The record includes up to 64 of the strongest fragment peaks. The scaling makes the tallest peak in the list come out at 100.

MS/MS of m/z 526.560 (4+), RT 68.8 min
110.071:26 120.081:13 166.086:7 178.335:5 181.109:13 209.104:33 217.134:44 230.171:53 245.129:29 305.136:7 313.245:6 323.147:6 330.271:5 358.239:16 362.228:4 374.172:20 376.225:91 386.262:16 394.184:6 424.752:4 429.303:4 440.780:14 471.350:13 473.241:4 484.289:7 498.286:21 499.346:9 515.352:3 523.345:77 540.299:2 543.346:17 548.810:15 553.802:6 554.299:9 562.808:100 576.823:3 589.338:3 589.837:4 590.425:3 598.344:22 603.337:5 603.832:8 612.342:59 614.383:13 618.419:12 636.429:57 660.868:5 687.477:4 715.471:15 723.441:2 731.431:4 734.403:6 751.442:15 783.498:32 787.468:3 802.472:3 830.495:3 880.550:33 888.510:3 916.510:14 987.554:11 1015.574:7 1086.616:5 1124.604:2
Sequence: HANAK[TMT6plex]PFEVPFLK[TMT6plex]F (0.99)
PTMs: a TMT 6/10/11-plex tag on K5 and a TMT 6/10/11-plex tag on K13
Formula: C97[13C]8H157N21[15N]2O22
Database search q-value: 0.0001
Protein: ADP-sugar pyrophosphatase (NUDT5, Q9UKK9)
Position in protein: 206-219
Taxon: Homo sapiens
Precursor neutral mass: 2102.211 Da
Fragment matches: 110.07: immonium H, 120.08: immonium F, 166.09: y1+, 181.11: a2+, 209.10: b2+, 217.13: int(PF-CO), 230.17: cleaved tag, 245.13: int(PF), 305.14: b3-H2O+, 323.15: b3+, 374.17: int(PFE), 376.23: b5++, 394.18: b4+, 424.75: b6++, 429.30: int(AK[TMT6plex]), 440.78: y5++, 471.35: int(LK[TMT6plex]), 473.24: int(PFEV), 498.29: b7++, 523.35: y2+, 543.35: int(NAK[TMT6plex]), 553.80: b8-H2O++, 554.30: b8-NH3++, 562.81: b8++, 603.34: b9-H2O++, 603.83: b9-NH3++, 612.34: b9++, 614.38: int(ANAK[TMT6plex]), 618.42: y3-H2O+, 636.43: y3+, 660.87: b10++, 715.47: int(PFLK[TMT6plex]), 731.43: int(K[TMT6plex]PFE), 734.40: b11++, 751.44: b5+, 783.50: y4+, 880.55: y5+, 1124.60: b8+

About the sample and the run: Sample source (organism): Homo sapiens. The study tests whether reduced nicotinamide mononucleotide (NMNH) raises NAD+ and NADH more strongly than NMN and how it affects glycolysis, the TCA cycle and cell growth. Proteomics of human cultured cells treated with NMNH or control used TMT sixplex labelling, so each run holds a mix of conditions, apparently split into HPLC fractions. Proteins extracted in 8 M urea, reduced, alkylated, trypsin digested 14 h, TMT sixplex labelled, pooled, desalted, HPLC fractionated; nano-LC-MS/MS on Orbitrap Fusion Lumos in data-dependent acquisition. Sample conditions: material: cultured cells. Cleavage enzyme: trypsin. Fragmentation by HCD; spectra measured on Orbitrap Fusion Lumos.